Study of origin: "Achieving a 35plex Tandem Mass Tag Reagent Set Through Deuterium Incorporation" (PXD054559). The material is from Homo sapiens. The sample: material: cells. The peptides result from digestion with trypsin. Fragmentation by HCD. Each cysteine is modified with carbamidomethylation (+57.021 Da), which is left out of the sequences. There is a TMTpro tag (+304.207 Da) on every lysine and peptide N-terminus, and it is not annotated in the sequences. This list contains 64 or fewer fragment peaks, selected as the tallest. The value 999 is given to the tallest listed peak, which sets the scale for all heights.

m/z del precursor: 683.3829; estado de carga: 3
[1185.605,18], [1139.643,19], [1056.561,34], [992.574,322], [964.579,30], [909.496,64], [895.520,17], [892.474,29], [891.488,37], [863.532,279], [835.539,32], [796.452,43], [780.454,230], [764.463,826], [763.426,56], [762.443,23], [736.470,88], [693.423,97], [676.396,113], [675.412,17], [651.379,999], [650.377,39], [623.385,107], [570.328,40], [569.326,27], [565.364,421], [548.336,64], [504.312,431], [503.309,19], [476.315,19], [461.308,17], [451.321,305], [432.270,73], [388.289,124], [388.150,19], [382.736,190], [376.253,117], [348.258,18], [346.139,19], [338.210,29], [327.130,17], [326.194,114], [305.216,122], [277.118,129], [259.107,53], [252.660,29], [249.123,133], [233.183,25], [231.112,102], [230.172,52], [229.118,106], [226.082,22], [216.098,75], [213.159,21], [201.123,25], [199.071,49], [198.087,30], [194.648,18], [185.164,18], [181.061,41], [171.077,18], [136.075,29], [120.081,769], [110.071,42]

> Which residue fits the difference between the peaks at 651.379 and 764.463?
The interval measures 113.084 and matches leucine or isoleucine (L/I), residue mass 113.084.

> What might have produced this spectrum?
  AQFLVEFESQNK (very strong)

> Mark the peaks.
651.379 b3+; 764.463 b4+; 120.081 imm F; 504.312 b2+; 565.364 y2+; 992.574 b6+; 451.321 y1+; 863.532 b5+; 780.454 y4+; 249.123 EF-CO internal; 277.118 EF internal; 305.216 whole tag; 376.253 b1+; 676.396 y3-NH3+; 623.385 a3+; 229.118 VE internal; 693.423 y3+; 736.470 a4+; 216.098 SQ internal; 909.496 y5+; 548.336 y2-NH3+; 763.426 y4-NH3+; 259.107 EF-H2O internal; 891.488 y5-H2O+; 1056.561 y6+; 835.539 a5+; 198.087 SQ-H2O internal; 964.579 a6+; 892.474 y5-NH3+; 201.123 VE-CO internal; 762.443 y4-H2O+; 213.159 LV internal; 476.315 a2+; 1139.643 b7+; 185.164 LV-CO internal; 1185.605 y7+; 348.258 a1+; 675.412 y3-H2O+